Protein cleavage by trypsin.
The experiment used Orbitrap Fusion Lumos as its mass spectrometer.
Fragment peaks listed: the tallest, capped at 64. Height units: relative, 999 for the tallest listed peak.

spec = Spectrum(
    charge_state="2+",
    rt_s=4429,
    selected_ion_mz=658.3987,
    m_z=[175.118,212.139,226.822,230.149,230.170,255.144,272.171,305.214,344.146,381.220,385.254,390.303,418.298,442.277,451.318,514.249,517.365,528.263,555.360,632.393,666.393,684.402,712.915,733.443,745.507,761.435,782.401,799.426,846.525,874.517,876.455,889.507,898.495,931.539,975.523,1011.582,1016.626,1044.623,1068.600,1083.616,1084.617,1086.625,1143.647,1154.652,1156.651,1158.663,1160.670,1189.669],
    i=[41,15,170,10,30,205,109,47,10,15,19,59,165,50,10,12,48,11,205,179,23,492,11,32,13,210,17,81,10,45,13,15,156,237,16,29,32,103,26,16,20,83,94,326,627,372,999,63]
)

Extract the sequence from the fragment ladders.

Precursor neutral mass is 1314.783 Da (m/z 658.3987, charge state 2+).

Take water plus a proton (19.018) as the start and read the y series from the C-terminus:
y1 175.118: +156.100 = R
y2 272.171: +97.053 = P
y3 385.254: +113.083 = L/I
y4 442.277: +57.023 = G
y5 555.360: +113.083 = L/I
y6 684.402: +129.042 = E
y7 799.426: +115.024 = D
y8 898.495: +99.069 = V
From the last y ion to the intact peptide (MH+): 417.30 = L/I with the terminal +304.21

b ladder as read from the N-terminus, with a proton (1.007) as the base:
b1 418.298: +417.291 = L/I with the terminal +304.21
b2 517.365: +99.067 = V
b3 632.393: +115.028 = D
b4 761.435: +129.042 = E
b5 874.517: +113.082 = L/I
b6 931.539: +57.022 = G
b7 1044.623: +113.084 = L/I
End of the b ladder to MH+ - H2O: 253.16 = perhaps P + R (order unknown)

Calculated mass 1314.783 Da; matched peptide [TMTpro]-IVDEIGLPR. These steps cannot tell L from I.

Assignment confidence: near certain, 99%
Ions assigned:
m/z 175.12: y1
m/z 272.17: y2
m/z 385.25: y3
m/z 442.28: y4
m/z 555.36: y5
m/z 684.40: y6
m/z 799.43: y7
m/z 898.50: y8
m/z 418.30: b1
m/z 517.37: b2
m/z 632.39: b3
m/z 761.44: b4
m/z 874.52: b5
m/z 931.54: b6
m/z 1044.62: b7
m/z 255.14: y2-NH3
m/z 666.39: y6-H2O
m/z 782.40: y7-NH3
m/z 390.30: a1
m/z 733.44: a4
m/z 846.53: a5
m/z 1016.63: a7
m/z 344.15: internal VDE
m/z 305.21: whole tag